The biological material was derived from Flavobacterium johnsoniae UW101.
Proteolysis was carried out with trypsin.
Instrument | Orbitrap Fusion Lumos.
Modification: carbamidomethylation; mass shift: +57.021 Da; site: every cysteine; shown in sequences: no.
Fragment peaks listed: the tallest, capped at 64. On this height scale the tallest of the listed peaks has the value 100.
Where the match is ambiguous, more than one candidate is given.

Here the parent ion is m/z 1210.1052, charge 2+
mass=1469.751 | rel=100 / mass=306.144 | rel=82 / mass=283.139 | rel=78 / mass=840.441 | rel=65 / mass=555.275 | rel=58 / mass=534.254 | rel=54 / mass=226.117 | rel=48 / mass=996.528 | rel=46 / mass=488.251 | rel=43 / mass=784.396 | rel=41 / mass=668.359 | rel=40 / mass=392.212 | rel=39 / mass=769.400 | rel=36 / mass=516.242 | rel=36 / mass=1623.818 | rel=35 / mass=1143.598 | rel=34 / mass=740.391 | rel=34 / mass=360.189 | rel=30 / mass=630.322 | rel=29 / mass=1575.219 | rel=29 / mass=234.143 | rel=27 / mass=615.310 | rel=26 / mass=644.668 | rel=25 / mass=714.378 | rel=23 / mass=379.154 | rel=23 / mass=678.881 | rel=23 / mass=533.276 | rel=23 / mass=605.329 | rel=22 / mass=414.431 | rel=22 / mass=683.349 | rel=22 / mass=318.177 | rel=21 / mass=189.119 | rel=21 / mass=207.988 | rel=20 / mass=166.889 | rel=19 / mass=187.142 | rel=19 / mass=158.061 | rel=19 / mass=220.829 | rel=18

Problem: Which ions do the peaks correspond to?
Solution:
y2 +SK	234.143
y4 +SA	392.212
y5 +Y	555.275
y6 +I	668.359
y7 +T	769.400
y8 +A	840.441
y10 +GV	996.528
y11 +F	1143.598
y14 +PQT	1469.751
b3 +TGF	306.144
b5 +ID	534.254
y16-64	1623.818
b5-18	516.242
b6-18	615.310
b7-18	714.378
internal-PQ	226.117
internal-GFI	318.177
internal-PQTFGV	630.322

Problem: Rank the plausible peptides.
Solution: TGFIDVVAM(ox)PQTFGVATIYSASK
Certainty: 0.99

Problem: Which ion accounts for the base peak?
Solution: m/z 1469.751 is labelled y14, which refers to the last 14 residues (PQTFGVATIYSASK), charge 1+.

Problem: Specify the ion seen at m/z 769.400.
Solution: m/z 769.400, ion y7, the last 7 residues (TIYSASK), charge 1+.